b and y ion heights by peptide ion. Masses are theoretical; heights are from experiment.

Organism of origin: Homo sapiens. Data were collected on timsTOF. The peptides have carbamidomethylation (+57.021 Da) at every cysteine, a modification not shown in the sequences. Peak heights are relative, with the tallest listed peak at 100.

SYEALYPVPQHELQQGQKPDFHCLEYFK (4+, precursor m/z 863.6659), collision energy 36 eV
251.103 57 b2
294.181 88 y2
380.145 79 b3
451.182 94 b4
564.266 37 b5
629.782 88 y9^2
727.330 29 b6
742.356 100 y11^2
824.383 75 b7
859.402 43 y6
962.954 48 y15^2
1019.496 40 y16^2
1084.017 41 y17^2
1143.529 31 y8
1152.547 80 y18^2
1265.103 51 y20^2
1355.609 44 y10
1363.163 48 y22^2

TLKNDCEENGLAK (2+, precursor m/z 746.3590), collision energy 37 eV
218.150 100 y2
343.234 60 b3
457.277 59 b4
502.298 83 y5
572.304 62 b5
631.341 38 y6
732.334 44 b6
760.384 60 y7
920.414 51 y8
990.420 72 b8
1035.441 47 y9
1104.463 44 b9
1149.484 42 y10
1161.484 65 b10
1274.568 20 b11
1277.579 27 y11
1345.605 42 b12

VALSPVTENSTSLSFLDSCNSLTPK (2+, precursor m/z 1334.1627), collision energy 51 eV
345.213 100 y3
797.440 22 b8
906.435 39 y8
911.483 52 b9
998.515 45 b10
1021.462 45 y9
1099.563 29 b11
1186.595 23 b12
1281.614 50 y11
1299.679 29 b13
1481.730 45 y13

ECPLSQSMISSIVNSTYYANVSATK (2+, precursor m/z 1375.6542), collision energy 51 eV
406.230 100 y4
587.249 61 b5
690.378 34 y7
853.441 43 y8
1016.505 47 y9
1046.464 56 b9
1117.552 37 y10
1133.497 64 b10
1204.584 51 y11
1318.627 77 y12

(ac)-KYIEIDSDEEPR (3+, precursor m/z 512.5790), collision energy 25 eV
345.197 100 b5^2
424.175 64 y7^2
530.257 73 y4
576.303 92 b4
689.387 99 b5
847.343 84 y7
960.427 39 y8

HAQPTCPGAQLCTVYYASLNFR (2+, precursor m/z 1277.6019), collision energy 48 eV
337.162 49 b3
695.293 79 b6
870.447 100 y7
1033.510 63 y8
1521.694 94 b14

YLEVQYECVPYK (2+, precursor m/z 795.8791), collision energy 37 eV
277.155 24 b2
406.197 39 b3
407.229 54 y3
505.266 35 b4
506.297 41 y4
633.324 36 b5
666.328 27 y5
795.371 100 y6
796.388 83 b6
958.434 38 y7
1085.461 29 b8
1086.492 37 y8
1184.529 48 b9
1185.561 38 y9
1314.604 31 y10

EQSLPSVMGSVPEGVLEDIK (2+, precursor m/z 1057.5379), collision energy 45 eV
258.108 78 b2
260.197 57 y2
345.140 38 b3
375.224 54 y3
458.225 84 b4
504.266 78 y4
555.277 82 b5
617.350 52 y5
642.309 28 b6
716.419 38 y6
741.378 32 b7
773.440 84 y7
872.418 26 b8
929.440 100 b9
999.536 97 y9
1016.472 41 b10
1098.604 45 y10
1115.540 29 b11
1185.636 42 y11
1242.658 28 y12
1373.698 18 y13
1472.766 12 y14
1559.799 23 y15
1610.809 26 b16
1656.851 22 y16

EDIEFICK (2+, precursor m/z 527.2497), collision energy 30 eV
245.077 9 b2
307.143 77 y2
358.161 19 b3
420.228 28 y3
487.203 20 b4
567.296 51 y4
634.272 11 b5
696.339 100 y5
809.423 35 y6
924.450 14 y7

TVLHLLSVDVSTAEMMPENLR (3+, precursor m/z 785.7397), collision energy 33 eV
288.203 67 y2
489.785 92 b9^2
531.289 24 y4
539.319 74 b10^2
596.278 94 y10^2
628.341 100 y5
668.877 24 b13^2
733.398 54 b14^2
759.382 46 y6
764.466 59 b7
863.535 37 b8
864.439 34 b16^2
890.422 39 y7
978.562 51 b9
1019.465 57 y8
1034.508 29 b19^2
1077.630 37 b10
1090.502 33 y9
1278.582 31 y11

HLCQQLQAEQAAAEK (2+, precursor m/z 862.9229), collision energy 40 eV
276.155 43 y2
347.193 56 y3
411.181 50 b3
489.267 63 y5
539.240 84 b4
617.325 76 y6
667.298 79 b5
746.368 34 y7
780.382 46 b6
817.405 55 y8
908.441 88 b7
945.464 36 y9
979.478 100 b8
1058.548 47 y10
1108.520 45 b9
1236.579 37 b10
1449.690 48 b13
1474.695 45 y13
1587.780 52 y14